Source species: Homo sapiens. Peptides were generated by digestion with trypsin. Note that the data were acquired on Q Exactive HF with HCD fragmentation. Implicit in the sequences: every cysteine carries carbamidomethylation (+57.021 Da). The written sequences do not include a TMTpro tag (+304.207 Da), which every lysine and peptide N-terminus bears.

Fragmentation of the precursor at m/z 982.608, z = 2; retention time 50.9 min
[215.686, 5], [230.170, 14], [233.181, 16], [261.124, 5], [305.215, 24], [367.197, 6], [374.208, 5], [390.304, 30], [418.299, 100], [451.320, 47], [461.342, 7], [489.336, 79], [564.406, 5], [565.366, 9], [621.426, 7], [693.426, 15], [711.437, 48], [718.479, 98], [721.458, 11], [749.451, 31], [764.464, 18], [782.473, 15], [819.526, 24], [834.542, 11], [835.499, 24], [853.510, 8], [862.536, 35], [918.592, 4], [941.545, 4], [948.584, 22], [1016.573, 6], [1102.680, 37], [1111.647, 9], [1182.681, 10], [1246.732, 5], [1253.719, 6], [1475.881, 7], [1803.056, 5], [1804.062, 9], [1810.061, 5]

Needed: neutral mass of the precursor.
Using (m/z − 1.00728) × 2, the mass is 1963.201 Da.

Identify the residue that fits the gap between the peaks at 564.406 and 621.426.
The observed gap, 57.020, agrees with the residue mass of glycine (G), 57.021.

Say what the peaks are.
261.124: int PY
305.215: tag ion
374.208: int PYL
390.304: a1
418.299: b1
451.320: y1
461.342: a2
489.336: b2
564.406: y2
621.426: y3
718.479: y4
721.458: a4
749.451: b4
819.526: y5
834.542: a5
862.536: b5
918.592: y6
1102.680: y8
1246.732: b9
1475.881: y11

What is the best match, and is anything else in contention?
LAPYLPSVTPGLK
Posterior probability: 99%

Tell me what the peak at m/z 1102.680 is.
That's y8 at m/z 1102.680, in other words the last 8 residues (PSVTPGLK), charge 1+.

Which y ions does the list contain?
y1, y2, y3, y4, y5, y6, y8 and y11.

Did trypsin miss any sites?
No missed cleavages.